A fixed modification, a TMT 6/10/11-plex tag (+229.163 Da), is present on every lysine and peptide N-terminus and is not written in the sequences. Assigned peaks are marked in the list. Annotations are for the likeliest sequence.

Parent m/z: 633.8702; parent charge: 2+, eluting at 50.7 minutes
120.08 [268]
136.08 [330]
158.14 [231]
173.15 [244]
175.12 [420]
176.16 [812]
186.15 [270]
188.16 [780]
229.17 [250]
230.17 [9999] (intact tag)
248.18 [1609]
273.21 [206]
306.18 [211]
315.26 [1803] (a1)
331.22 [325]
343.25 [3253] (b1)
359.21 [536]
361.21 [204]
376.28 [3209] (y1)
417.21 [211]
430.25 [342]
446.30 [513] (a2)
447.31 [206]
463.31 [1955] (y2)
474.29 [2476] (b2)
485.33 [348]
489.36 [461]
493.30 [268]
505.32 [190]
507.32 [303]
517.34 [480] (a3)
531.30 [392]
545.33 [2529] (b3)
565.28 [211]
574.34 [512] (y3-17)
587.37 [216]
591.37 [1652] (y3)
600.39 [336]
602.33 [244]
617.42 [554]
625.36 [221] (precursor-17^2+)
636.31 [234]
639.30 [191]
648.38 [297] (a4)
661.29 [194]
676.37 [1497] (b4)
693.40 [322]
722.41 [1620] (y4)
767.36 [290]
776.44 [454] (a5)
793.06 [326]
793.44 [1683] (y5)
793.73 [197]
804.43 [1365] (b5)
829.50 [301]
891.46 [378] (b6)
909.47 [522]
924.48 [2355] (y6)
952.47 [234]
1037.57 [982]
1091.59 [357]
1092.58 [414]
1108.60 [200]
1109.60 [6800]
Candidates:
  LMAMQSK [0.99]
Mods: only the fixed ones; Formula: C49[13C]8H101N11[15N]2O14S2; Precursor error: +1.3 ppm; Bond coverage: 6 of 6; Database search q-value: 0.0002; Taxon: Drosophila melanogaster; Neutral mass: 1265.726 Da

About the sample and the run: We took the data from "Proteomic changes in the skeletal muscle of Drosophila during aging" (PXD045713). In terms of species, the sample is from Drosophila melanogaster. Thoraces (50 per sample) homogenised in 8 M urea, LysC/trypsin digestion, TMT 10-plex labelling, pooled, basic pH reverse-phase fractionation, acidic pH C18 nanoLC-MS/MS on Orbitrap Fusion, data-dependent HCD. Sample conditions: run type: fraction series; strain: w1118; material: thorax (skeletal muscle), male; mixed conditions: age 1 week and 8 weeks; fraction: 14. Enzymatic digestion was performed using trypsin. Acquired on Orbitrap Fusion with HCD.